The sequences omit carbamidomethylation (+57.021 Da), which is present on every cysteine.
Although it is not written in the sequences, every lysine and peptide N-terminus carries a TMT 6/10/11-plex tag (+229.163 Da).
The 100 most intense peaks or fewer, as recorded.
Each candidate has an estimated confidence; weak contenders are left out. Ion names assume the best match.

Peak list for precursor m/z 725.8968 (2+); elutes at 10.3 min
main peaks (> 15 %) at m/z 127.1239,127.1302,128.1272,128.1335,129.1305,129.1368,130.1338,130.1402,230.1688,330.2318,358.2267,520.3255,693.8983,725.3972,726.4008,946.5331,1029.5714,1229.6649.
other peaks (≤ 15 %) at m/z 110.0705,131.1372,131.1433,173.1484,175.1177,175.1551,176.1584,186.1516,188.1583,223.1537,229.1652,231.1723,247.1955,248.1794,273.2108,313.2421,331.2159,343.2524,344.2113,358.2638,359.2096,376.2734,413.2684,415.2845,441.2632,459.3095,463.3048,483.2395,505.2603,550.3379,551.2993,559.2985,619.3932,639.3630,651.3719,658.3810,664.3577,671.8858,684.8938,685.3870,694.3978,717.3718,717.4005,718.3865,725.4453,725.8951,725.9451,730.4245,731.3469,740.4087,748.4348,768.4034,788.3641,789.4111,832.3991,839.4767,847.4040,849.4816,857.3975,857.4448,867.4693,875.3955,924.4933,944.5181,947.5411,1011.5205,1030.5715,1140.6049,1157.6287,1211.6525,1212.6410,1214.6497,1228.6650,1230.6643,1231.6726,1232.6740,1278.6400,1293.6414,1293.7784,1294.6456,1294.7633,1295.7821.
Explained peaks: 127.1239 reporter, 127.1302 reporter, 128.1272 reporter, 128.1335 reporter, 129.1305 reporter, 129.1368 reporter, 130.1338 reporter, 130.1402 reporter, 131.1372 reporter, 131.1433 reporter, 230.1688 tag ion, 231.1723 tag ion isotope, 330.2318 a1, 358.2267 b1, 358.2638 y1-H2O, 376.2734 y1, 441.2632 b2-CH4SO, 463.3048 y2, 505.2603 b2, 520.3255 y3, 619.3932 y4, 639.3630 b4-CH4SO, 693.8983 parent-CH4SO++, 694.3978 parent-CH4SO++ isotope, 725.8951 parent++, 730.4245 y5-H2O, 748.4348 y5, 768.4034 b5-CH4SO, 832.3991 b5, 849.4816 y6, 867.4693 b6-CH4SO, 924.4933 b7-CH4SO, 946.5331 y7, 947.5411 y7 isotope, 1011.5205 b8-CH4SO, 1029.5714 y8-CH4SO, 1030.5715 y8-CH4SO isotope
Peptide: QM[Oxidation]PTEVGSK
Confidence in the match: confident
Modifications: oxidation on M2 | Chemical formula: C56[13C]8H109N13[15N]2O20S | Monoisotopic mass: 1449.7903 Da | Matched intensity: 76% | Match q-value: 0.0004 | Observed mass: 1449.779 Da | Residues whose order the peaks leave open: none

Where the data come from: The digesting enzyme was trypsin. Dissociation method: HCD.